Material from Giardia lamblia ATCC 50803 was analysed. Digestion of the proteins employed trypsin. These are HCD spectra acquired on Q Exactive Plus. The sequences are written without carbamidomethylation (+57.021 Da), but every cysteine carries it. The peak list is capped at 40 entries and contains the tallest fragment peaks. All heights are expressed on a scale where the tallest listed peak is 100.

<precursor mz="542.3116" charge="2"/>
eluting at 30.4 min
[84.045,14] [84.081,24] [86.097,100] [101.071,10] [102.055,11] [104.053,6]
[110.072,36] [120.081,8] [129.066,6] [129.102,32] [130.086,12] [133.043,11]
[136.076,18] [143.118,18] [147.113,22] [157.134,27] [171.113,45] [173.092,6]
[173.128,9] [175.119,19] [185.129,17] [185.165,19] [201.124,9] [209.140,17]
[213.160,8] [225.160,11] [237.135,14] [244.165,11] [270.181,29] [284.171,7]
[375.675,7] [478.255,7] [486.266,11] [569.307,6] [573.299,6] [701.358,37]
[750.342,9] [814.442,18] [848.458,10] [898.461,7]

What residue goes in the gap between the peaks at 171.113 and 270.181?
Observed difference: 99.068. Matching residue: valine (V). Residue mass: 99.068.

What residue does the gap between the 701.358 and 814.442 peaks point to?
Taking the difference yields 113.084, in agreement with leucine or isoleucine (L/I), residue mass 113.084.

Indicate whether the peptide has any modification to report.
No modifications to list.

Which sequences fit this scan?
VAVIGASPNAGK
How sure: 99%
Other possibilities: none close

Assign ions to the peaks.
{"147.113": "y1 +K", "486.266": "y5", "573.299": "y6 +S", "701.358": "y8 +GA", "814.442": "y9 +I", "171.113": "b2 +VA", "270.181": "b3 +V", "129.102": "y1-H2O", "130.086": "y1-NH3", "143.118": "a2", "101.071": "GA-CO internal", "129.066": "GA internal", "185.165": "VI-CO internal", "213.160": "VI internal", "84.081": "immonium K-NH3", "86.097": "immonium L/I"}

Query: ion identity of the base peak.
At m/z 86.097: immonium L/I, corresponding to the immonium ion of leucine or isoleucine.

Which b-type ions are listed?
b2 and b3.